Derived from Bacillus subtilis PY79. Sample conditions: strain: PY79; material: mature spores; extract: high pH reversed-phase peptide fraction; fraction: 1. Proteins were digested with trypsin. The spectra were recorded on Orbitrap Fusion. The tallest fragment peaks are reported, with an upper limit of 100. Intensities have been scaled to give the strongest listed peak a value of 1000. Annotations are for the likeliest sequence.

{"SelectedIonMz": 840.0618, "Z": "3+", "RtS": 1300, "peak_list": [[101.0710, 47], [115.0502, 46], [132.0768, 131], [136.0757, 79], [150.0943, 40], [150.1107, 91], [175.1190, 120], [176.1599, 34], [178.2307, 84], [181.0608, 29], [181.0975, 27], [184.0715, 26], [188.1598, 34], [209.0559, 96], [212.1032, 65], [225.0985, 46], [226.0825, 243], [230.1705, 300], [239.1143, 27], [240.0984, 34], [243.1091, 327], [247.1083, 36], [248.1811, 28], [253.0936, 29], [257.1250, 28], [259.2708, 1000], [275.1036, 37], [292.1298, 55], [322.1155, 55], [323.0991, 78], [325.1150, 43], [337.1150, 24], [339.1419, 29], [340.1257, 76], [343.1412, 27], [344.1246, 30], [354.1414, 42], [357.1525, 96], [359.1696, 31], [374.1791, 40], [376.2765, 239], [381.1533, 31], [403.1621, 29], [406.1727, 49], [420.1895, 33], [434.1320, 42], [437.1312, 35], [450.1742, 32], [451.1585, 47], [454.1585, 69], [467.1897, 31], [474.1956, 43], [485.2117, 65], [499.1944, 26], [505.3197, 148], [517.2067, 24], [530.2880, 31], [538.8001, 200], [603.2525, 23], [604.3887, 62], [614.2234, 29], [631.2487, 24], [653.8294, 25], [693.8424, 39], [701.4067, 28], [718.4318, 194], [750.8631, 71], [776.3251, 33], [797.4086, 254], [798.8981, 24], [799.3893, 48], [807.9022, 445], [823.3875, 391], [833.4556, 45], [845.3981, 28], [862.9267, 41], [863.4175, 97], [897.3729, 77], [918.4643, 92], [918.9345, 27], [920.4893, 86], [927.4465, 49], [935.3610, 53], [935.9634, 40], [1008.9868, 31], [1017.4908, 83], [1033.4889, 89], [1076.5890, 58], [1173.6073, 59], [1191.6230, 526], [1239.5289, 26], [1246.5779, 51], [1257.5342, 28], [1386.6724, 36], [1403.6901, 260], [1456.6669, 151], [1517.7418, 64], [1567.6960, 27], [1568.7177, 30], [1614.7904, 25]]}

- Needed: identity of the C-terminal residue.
  It is lysine (K).

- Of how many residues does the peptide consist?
  Length: 19 residues.

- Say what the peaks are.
  376.2765: y1 +K(+229.16)
505.3197: y2 +E
604.3887: y3 +V
718.4318: y4 +N
833.4556: y5 +D
920.4893: y6 +S
1076.5890: y7 +R
538.8001: y7^2+
1191.6230: y8 +D
653.8294: y9^2+ +D
1403.6901: y10 +P
1517.7418: y11 +N
1614.7904: y12 +P
807.9022: y12^2+
935.9634: y14^2+ +QQ
1017.4908: y15^2+ +Y
243.1091: b2 +NQ
357.1525: b3 +N
485.2117: b4 +Q
701.4067: y4-NH3
530.2880: y7-NH3^2+
1173.6073: y8-H2O
1386.6724: y10-NH3
693.8424: y10-NH3^2+
750.8631: y11-NH3^2+
798.8981: y12-H2O^2+
799.3893: y12-NH3^2+
862.9267: y13-H2O^2+
863.4175: y13-NH3^2+
927.4465: y14-NH3^2+
1008.9868: y15-NH3^2+
225.0985: b2-H2O
226.0825: b2-NH3
339.1419: b3-H2O
340.1257: b3-NH3
631.2487: b5-NH3
212.1032: internal PN
257.1250: internal QQ
292.1298: internal QY
359.1696: internal DRS
406.1727: internal NQY
420.1895: internal QYQ
474.1956: internal DDRS
101.0710: imm(Q)
136.0757: imm(Y)
230.1705: whole tag

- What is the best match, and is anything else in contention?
  NQNQYQQPNPDDRSDNVEK(+229.16) [0.99]

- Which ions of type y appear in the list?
  y1, y2, y3, y4, y5, y6, y7, y8, y9, y10, y11, y12, y14 and y15.